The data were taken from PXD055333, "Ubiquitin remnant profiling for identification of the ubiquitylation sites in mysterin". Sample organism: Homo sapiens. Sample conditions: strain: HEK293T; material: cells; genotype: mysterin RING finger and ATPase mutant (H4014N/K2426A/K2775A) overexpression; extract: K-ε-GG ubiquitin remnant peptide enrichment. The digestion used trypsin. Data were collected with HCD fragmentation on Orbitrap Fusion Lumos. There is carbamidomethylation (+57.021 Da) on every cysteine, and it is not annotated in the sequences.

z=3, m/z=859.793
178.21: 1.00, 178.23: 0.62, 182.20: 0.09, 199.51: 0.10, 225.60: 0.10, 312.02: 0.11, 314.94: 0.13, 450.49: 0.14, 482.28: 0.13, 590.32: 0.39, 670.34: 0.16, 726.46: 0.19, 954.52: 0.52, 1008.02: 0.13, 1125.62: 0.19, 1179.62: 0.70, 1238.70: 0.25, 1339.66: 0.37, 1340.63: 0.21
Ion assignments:
ion	m/z
y4+	482.28
y8+	954.52
y11+	1179.62
y11++	590.32
y12+	1339.66
y12++	670.34
b6+	726.46
b10+	1125.62
b11+	1238.70
Rank 1: K(+114.04)GTVLLADNVICPGAPDFLAHVR
Confidence: highly likely
Modifications: a diglycine remnant of ubiquitin on K1 | Molecular formula: C114H185N33O33S | Theoretical neutral mass: 2576.3533 Da | Intensity explained: 52% | Cleavages seen: 6 of 22 | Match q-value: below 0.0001 | From protein: Catechol O-methyltransferase (COMT, P21964) | Position in protein: 212-234 | Species: Homo sapiens | Measured neutral mass: 2576.357 Da